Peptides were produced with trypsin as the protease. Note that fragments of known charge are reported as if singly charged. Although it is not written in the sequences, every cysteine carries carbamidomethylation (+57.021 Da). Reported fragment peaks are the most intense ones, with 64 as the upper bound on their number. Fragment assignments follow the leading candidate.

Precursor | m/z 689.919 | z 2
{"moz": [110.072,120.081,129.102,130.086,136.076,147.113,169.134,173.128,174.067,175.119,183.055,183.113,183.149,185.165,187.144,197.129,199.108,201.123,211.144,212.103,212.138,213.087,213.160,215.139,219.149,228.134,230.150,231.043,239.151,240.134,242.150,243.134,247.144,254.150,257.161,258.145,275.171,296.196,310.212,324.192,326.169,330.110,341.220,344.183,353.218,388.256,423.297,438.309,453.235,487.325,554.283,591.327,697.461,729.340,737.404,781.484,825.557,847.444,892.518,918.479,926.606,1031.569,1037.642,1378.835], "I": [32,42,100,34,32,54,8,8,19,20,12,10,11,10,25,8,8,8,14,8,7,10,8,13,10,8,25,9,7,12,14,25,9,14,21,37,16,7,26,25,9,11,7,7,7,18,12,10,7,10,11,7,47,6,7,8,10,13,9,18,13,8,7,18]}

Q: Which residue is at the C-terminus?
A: Lysine, written K.

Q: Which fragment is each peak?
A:
- 129.102: y1-H2O
- 147.113: y1
- 697.461: y6
- 258.145: y2-NH3
- 130.086: y1-NH3
- 310.212: int. PIV
- 324.192: b3
- 257.161: y2-H2O
- 388.256: y3
- 1378.835: precursor
- 275.171: y2
- 926.606: y8
- 423.297: int. PIVL
- 554.283: b5
- 183.113: a2
- 438.309: int. KPIV
- 825.557: y7
- 487.325: y4
- 326.169: int. LET-H2O
- 892.518: b8
- 341.220: int. VLQ
- 1037.642: y9-H2O
- 344.183: int. LET
- 296.196: a3
- 453.235: b4

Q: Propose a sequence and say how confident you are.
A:
  [Gln->pyro-Glu]-QVLETKPIVLQK, probability 99%

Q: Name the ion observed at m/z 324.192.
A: The ion b3 gives the peak at m/z 324.192; it corresponds to the first 3 residues (QVL), charge 1+.

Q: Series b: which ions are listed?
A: b3, b4, b5 and b8.

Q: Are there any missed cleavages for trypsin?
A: None present.

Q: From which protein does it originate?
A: Uncharacterized protein LOC118277469 isoform X1 (LOC118277469, A0A9R0EX24, Spodoptera frugiperda), residues 2715 to 2726 (other genes whose proteins hold it: 1).